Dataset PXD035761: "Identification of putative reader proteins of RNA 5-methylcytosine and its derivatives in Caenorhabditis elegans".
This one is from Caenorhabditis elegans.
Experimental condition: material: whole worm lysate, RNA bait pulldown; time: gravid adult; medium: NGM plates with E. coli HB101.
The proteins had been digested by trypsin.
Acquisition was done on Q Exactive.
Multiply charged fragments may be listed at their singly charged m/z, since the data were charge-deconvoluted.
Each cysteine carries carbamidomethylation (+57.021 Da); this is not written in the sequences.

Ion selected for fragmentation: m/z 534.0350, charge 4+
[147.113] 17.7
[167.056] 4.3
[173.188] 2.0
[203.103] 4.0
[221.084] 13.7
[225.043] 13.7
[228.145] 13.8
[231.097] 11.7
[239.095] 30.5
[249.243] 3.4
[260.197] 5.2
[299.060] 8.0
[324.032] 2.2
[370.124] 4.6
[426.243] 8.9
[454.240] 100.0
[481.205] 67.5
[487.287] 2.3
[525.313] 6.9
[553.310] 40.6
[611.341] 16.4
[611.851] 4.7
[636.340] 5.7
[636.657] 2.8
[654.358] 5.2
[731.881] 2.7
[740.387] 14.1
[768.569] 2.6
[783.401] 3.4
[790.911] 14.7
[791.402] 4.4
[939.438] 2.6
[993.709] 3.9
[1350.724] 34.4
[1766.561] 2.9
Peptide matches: {"RAPEVTEEFTDRLESLIK": "near certain"}
Mods: none; Monoisotopic mass: 2132.1113 Da; Mass error: -0.2 ppm; Intensity explained: 64%; Protein: U3 small nucleolar ribonucleoprotein protein MPP10 (CELE_Y75B8A.7, Q9XW58); Species: Caenorhabditis elegans; Order not shown by the fragments: R1-A2, P3-E4, F9-T10, D11-L16
Peak annotations:
* 147.113 = y1
* 203.103 = internal TE-CO
* 228.145 = b2
* 231.097 = internal TE
* 260.197 = y2
* 426.243 = a4
* 454.240 = b4
* 487.287 = y8++
* 525.313 = a5
* 553.310 = b5
* 611.341 = y10++
* 636.340 = b6-H2O
* 654.358 = b6
* 731.881 = y12-NH3++
* 740.387 = y12++
* 783.401 = b7
* 790.911 = y13++
* 1350.724 = y11